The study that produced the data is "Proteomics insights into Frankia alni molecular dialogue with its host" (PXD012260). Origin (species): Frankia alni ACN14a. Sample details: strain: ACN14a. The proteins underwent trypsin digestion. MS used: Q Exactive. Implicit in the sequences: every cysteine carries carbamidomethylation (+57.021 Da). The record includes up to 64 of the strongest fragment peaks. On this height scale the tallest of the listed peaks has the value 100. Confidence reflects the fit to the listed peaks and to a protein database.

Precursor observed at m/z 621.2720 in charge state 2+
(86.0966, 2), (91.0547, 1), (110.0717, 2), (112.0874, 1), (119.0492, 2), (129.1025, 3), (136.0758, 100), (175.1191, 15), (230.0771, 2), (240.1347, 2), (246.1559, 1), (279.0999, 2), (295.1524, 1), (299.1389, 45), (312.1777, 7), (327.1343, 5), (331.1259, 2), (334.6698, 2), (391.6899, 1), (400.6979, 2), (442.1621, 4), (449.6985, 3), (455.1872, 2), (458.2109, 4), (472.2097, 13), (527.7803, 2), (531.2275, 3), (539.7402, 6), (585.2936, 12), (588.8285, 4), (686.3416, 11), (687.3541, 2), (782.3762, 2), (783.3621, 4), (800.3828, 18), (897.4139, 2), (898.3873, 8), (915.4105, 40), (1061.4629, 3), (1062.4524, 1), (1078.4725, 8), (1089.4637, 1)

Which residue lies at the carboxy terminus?
That is arginine (R).

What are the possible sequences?
YYDNTLCHR
Probability: 99%

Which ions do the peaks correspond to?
[(86.0966, "immonium L/I"), (110.0717, "immonium H"), (112.0874, "immonium R-17"), (136.0758, "immonium Y"), (175.1191, "y1"), (230.0771, "internal-DN"), (279.0999, "internal-YD"), (295.1524, "y2-17"), (299.1389, "a2"), (312.1777, "y2"), (327.1343, "b2"), (331.1259, "internal-DNT"), (334.6698, "y5-18^2"), (391.6899, "y6-18^2"), (400.6979, "y6^2"), (442.1621, "b3"), (449.6985, "y7-17^2"), (455.1872, "y3-17"), (458.2109, "y7^2"), (472.2097, "y3"), (531.2275, "y8-17^2"), (539.7402, "y8^2"), (585.2936, "y4"), (686.3416, "y5"), (782.3762, "y6-18"), (783.3621, "y6-17"), (800.3828, "y6"), (898.3873, "y7-17"), (915.4105, "y7"), (1078.4725, "y8")]

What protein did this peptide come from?
Peptidyl-prolyl cis-trans isomerase B (PPIase B) (Rotamase B) (FRAAL2152, Q0RNT5), residues 110 to 118.

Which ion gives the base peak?
The identity of the m/z 136.0758 peak is immonium Y: the immonium ion of tyrosine.